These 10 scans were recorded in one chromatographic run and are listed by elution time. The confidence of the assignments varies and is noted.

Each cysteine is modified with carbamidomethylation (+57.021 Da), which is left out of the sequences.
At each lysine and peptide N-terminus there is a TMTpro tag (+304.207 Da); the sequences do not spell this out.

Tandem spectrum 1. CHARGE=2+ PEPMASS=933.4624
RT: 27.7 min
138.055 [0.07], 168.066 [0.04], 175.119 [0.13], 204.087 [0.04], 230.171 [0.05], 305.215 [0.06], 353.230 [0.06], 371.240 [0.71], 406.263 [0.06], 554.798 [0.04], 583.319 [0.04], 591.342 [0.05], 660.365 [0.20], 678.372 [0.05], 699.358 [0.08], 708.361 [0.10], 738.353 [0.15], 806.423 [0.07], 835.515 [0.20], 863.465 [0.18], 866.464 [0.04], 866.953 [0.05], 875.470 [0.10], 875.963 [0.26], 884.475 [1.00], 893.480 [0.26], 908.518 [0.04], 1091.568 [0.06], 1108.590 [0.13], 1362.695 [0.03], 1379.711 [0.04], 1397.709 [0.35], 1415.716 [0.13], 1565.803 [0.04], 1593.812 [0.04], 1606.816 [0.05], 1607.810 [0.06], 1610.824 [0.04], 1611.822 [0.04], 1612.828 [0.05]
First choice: TANS(ph)PGSGARPDPVR [fairly confident]
Molecular formula: C68[13C]7H126N23[15N]2O28P | Mass error: -0.8 ppm
Ion assignments:
mz,ion
884.475,parent-H3PO4++
371.240,y3+
1397.709,b12-H3PO4+
660.365,b4-H3PO4+
175.119,y1+
1108.590,y11+
699.358,b12-H3PO4++
406.263,b1+
1091.568,y11-NH3+
353.230,y3-H2O+
305.215,tag ion
591.342,b3+
583.319,y5+
554.798,y11++
1362.695,y14-H3PO4+

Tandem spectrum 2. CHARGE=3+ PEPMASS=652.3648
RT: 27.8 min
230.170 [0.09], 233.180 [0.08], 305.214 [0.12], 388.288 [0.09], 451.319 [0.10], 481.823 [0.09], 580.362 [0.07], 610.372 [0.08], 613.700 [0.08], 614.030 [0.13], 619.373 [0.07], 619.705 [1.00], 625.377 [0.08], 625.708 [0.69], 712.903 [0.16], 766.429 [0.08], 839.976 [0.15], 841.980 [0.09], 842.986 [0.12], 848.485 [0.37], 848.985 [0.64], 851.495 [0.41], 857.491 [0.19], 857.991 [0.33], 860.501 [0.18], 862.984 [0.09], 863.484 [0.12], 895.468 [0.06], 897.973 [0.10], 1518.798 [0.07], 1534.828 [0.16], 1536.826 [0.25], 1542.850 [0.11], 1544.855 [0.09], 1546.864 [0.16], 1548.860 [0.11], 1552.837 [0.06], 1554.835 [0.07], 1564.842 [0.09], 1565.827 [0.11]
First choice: KRS(ph)EGEEK [confident]
Molecular formula: C62[13C]21H143N16[15N]6O28P | Mass error: +1.0 ppm | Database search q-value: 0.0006
Ion assignments:
mz,ion
619.705,parent-H3PO4+++
305.214,tag ion
451.319,y1+
481.823,b3-H3PO4++
766.429,y4+
580.362,y2+
895.468,y5+

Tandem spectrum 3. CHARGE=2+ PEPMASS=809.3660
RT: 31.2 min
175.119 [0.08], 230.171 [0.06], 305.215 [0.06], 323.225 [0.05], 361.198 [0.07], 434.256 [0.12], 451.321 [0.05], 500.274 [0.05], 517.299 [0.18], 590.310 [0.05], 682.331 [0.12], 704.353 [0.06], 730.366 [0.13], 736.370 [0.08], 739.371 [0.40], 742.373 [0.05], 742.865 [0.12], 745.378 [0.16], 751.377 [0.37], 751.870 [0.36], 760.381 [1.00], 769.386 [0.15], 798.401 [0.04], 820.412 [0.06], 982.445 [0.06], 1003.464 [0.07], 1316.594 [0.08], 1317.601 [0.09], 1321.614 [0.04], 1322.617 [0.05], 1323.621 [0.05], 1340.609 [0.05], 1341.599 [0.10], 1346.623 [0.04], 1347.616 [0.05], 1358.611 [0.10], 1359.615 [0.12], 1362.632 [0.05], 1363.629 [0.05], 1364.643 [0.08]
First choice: ESSNPS(ph)DRWR [leaning]; or ESS(ph)NPSDRWR [doubtful]; or ES(ph)SNPSDRWR [doubtful]
Ion assignments (top candidate):
mz,ion
760.381,parent-H3PO4++
517.299,y3+
434.256,b1+
175.119,y1+
361.198,y2+
1003.464,b7-H3PO4+
704.353,b4-H2O+
305.215,tag ion
590.310,b3-H2O+
500.274,y3-NH3+
798.401,y6-H3PO4+

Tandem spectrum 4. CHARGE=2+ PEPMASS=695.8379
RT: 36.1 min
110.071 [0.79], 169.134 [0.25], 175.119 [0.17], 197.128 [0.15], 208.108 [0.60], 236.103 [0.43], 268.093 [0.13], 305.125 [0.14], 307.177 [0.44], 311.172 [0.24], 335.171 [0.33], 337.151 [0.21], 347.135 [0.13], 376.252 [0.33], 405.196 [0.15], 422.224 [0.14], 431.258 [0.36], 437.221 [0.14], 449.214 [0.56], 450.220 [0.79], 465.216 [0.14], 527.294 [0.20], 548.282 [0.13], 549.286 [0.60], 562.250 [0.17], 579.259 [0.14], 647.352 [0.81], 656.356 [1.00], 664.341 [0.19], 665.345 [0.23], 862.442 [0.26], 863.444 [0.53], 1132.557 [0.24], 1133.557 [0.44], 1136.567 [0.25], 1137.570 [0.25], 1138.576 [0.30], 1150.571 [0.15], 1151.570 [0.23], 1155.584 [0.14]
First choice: GS(ph)PTPGFSTR [fairly confident]
Molecular formula: C51[13C]7H93N14[15N]2O21P | Mass error: -0.1 ppm | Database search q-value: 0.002
Ion assignments:
mz,ion
549.286,y5-H2O+
431.258,b2-H3PO4+
862.442,y8+
664.341,y6+
175.119,y1+

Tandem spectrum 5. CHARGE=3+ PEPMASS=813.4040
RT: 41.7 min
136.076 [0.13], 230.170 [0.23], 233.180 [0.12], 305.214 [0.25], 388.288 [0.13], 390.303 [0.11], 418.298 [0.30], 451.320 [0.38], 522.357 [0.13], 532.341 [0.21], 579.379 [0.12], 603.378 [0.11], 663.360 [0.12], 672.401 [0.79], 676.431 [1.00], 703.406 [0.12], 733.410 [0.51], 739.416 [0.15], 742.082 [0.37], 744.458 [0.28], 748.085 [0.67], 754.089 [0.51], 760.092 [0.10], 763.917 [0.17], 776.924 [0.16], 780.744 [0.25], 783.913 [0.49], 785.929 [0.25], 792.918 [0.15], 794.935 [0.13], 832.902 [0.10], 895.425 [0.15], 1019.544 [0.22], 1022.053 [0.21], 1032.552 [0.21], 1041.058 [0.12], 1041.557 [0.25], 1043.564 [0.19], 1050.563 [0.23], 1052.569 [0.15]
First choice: LNAS(ph)PAAREEATS(ph)PGAK [fairly confident]; or LNAS(ph)PAAREEAT(ph)SPGAK [doubtful]
Molecular formula: C85[13C]14H168N24[15N]4O38P2 | Mass error: +0.0 ppm
Ion assignments (top candidate):
mz,ion
676.431,y4+
672.401,b4-H3PO4+
451.320,y1+
418.298,b1+
780.744,parent-H3PO4+++
785.929,y13-H3PO4++
305.214,tag ion
532.341,b2+
522.357,y2+
663.360,b10-H3PO4++
579.379,y3+
603.378,b3+
390.303,a1+
832.902,b13-H3PO4++

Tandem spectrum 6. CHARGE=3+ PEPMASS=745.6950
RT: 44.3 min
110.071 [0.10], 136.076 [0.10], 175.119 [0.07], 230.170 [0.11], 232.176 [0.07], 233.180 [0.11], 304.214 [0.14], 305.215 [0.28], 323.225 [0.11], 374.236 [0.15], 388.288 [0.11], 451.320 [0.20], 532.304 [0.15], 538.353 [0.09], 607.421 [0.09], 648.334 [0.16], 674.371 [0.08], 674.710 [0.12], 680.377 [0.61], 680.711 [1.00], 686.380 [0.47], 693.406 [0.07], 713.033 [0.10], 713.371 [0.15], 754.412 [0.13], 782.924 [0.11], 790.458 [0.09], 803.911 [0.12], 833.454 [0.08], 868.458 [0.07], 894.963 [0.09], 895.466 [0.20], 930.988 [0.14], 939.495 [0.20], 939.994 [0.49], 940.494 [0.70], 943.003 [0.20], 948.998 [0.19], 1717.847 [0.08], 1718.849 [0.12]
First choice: S(ph)TGPGAS(ph)LGTGYDRK [leaning]; or S(ph)TGPGASLGT(ph)GYDRK [doubtful]
Ion assignments (top candidate):
mz,ion
686.380,b5-H3PO4+
305.215,tag ion
451.320,y1+
532.304,b3-H3PO4+
713.371,parent-H3PO4+++ isotope
304.214,y2++
754.412,y12-H3PO4++
782.924,y13-H3PO4++
713.033,parent-H3PO4+++
136.076,immonium Y
607.421,y2+
833.454,y14-H3PO4++

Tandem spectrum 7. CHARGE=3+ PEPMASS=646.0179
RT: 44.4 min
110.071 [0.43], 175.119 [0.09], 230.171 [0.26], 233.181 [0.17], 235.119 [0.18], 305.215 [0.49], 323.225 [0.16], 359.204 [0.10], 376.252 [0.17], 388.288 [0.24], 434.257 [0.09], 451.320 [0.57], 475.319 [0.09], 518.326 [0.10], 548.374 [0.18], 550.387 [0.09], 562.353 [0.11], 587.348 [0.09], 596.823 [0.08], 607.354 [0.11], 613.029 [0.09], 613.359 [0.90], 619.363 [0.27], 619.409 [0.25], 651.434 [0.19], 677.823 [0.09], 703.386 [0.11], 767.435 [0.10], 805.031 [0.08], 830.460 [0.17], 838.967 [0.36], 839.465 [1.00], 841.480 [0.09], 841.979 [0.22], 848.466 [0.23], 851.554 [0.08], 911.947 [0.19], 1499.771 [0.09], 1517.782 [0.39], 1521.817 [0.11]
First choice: AAAS(ph)LVSREESK [tentative]; or AAASLVSREES(ph)K [doubtful]; or AAASLVS(ph)REESK [doubtful]
Ion assignments (top candidate):
mz,ion
613.359,parent-H3PO4+++
451.320,y1+
305.215,tag ion
376.252,b1+
518.326,b3+
587.348,b4-H3PO4+

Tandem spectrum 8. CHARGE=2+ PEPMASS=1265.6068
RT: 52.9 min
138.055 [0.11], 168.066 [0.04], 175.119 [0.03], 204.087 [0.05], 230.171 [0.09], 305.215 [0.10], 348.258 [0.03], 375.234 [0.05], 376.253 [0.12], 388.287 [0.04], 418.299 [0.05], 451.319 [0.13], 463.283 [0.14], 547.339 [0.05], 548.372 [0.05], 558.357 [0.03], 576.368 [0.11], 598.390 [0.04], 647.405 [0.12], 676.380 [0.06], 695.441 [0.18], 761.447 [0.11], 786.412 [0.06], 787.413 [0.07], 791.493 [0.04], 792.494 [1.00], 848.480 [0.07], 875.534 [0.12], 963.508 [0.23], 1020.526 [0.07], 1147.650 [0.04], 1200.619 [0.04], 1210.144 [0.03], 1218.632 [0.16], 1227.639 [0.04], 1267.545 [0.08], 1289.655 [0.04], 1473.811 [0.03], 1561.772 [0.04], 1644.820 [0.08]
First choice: LEEPTPAPSTSYS(ph)PQADSLR [tentative]; or LEEPT(ph)PAPSTSYSPQADSLR [doubtful]; or LEEPTPAPSTS(ph)YSPQADSLR [doubtful]; or LEEPTPAPS(ph)TSYSPQADSLR [doubtful]
Ion assignments (top candidate):
mz,ion
305.215,tag ion
676.380,b3+
786.412,y7+
418.299,b1+
547.339,b2+
375.234,y3+
175.119,y1+

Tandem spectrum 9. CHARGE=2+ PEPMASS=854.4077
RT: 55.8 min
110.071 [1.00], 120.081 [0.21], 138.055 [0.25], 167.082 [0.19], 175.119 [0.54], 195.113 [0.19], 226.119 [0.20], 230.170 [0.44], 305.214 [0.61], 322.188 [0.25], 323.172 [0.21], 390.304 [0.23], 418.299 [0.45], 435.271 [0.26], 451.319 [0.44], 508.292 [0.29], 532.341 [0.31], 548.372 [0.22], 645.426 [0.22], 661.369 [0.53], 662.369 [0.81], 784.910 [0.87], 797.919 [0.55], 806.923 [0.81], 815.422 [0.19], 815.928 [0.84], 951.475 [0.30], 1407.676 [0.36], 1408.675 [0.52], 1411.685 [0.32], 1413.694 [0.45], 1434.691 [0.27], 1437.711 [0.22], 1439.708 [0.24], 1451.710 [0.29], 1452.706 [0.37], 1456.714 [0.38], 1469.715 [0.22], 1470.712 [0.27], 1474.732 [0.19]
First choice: LNCSTS(ph)PEIFR [tentative]; or LNCS(ph)TSPEIFR [doubtful]; or LNCST(ph)SPEIFR [doubtful]
Ion assignments (top candidate):
mz,ion
305.214,tag ion
175.119,y1+
661.369,y5+
418.299,b1+
532.341,b2+
435.271,y3+
322.188,y2+
390.304,a1+
120.081,immonium F

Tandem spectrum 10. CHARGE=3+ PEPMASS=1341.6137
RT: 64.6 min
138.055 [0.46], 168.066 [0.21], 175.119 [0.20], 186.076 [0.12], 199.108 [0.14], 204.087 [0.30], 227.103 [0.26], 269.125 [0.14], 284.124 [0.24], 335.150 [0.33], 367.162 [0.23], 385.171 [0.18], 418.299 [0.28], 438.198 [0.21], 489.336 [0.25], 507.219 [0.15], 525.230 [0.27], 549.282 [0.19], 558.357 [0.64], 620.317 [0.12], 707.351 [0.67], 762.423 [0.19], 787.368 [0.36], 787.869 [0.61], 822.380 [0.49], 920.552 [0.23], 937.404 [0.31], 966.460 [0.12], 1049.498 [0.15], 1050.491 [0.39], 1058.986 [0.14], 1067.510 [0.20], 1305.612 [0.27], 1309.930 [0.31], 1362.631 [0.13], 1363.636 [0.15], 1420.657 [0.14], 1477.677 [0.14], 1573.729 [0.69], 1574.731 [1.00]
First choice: LAS(ph)PSGS(ph)TSSGLEVVAPEGTSAPGGGPGTLDDSATICR [doubtful]; or LAS(ph)PS(ph)GSTSSGLEVVAPEGTSAPGGGPGTLDDSATICR [doubtful]; or LAS(ph)PSGSTSSGLEVVAPEGTS(ph)APGGGPGTLDDSATICR [doubtful]; or LAS(ph)PSGSTSS(ph)GLEVVAPEGTSAPGGGPGTLDDSATICR [doubtful]
Ion assignments (top candidate):
mz,ion
1574.731,y16+ isotope
1573.729,y16+
707.351,y6+
558.357,b3-H3PO4+
787.869,y16++ isotope
822.380,y7+
1050.491,y9+
787.368,y16++
335.150,y2+
937.404,y8+
418.299,b1+
1305.612,y12+
227.103,int(PE)
489.336,b2+
284.124,int(PEG)
1067.510,b8-H3PO4+
175.119,y1+
549.282,y4+
385.171,int(PEGT)
1363.636,y13+ isotope
269.125,int(PGGG)
199.108,int(PE-CO)
1362.631,y13+
620.317,y5+
966.460,b7-H3PO4+

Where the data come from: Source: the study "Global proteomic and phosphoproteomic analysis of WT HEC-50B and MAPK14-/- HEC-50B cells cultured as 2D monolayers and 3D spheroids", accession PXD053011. organism=Homo sapiens. The study asks how 3D spheroid culture, which mimics malignant peritoneal effusion, changes the proteome and phosphoproteome of high grade endometrial carcinoma cells, and whether the kinase MAPK14 (p38a) is needed for these changes. Wild type and MAPK14 knockout HEC-50B cells were grown as 2D monolayers or 3D spheroids for 12 days in biological triplicate, then TMTpro 16plex labelled and pooled. These runs are the phosphopeptide-enriched fractions of the pooled plex. Sample conditions: strain: HEC-50B; material: cells; time: 12 days culture; extract: phosphopeptides (Fe-NTA enrichment); mixed conditions: wild type and MAPK14 knockout, 2D monolayer and 3D spheroid; fraction: 4. Proteins were subjected to digestion with trypsin. Fragmentation: HCD; instrument: Orbitrap Exploris 480.